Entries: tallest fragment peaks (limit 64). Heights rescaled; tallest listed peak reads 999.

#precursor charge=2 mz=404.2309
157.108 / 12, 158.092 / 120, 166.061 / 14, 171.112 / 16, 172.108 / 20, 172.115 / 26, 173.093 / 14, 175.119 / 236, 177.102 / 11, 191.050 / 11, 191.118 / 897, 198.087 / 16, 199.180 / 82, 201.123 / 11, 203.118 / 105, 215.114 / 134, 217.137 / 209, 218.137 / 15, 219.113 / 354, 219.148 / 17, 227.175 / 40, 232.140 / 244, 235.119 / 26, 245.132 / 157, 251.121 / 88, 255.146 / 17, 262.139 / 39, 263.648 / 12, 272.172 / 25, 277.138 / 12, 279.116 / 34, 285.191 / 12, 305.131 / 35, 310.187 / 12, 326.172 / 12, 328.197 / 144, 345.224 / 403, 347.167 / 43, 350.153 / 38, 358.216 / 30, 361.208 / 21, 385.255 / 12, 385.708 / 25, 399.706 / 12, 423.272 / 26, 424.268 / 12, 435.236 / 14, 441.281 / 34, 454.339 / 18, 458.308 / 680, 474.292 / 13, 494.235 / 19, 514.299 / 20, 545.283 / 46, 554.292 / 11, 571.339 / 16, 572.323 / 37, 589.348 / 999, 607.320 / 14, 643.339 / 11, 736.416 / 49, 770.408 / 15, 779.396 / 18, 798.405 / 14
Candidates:
1. AFMLLGR | 99%
Elemental formula: C37H62N10O8S
Mass error: -0.0 ppm
Bond coverage: 6 of 6
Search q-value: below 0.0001
Protein match: Uncharacterized protein (SPO0311, Q5LXA5)
Protein positions: 323-329
Neutral mass: 806.447 Da
Residues whose order the peaks leave open: none
Peak identities:
y1-18 157.108
y1-17 158.092
LG internal 171.112
y1 175.119
a2 191.118
LL-28 internal 199.180
y2-17 215.114
ML-28 internal 217.137
b2 219.113
LL internal 227.175
y2 232.140
ML internal 245.132
FM-28 internal 251.121
FM internal 279.116
y3-17 328.197
y3 345.224
b3 350.153
MLL internal 358.216
y4-17 441.281
y4 458.308
y5-17 572.323
y5 589.348
y6 736.416
Likely interfering peptide: KLIVLEELPR [z=3] - y2 272.172, y3 385.255, b4 454.339, y4 514.299, y5 643.339

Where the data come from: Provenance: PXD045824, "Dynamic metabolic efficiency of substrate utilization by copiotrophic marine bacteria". Species in the dataset: Alteromonas macleodii and Ruegeria pomeroyi DSS-3. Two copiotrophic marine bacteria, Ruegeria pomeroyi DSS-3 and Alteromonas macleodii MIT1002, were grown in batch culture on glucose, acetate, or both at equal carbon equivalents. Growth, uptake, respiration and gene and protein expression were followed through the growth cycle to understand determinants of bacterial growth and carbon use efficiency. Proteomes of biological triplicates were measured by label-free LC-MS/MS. Conditions of this sample: strain: DSS-3; material: cells; medium: glucose + acetate. Proteins were subjected to digestion with trypsin. The data come from Orbitrap Fusion.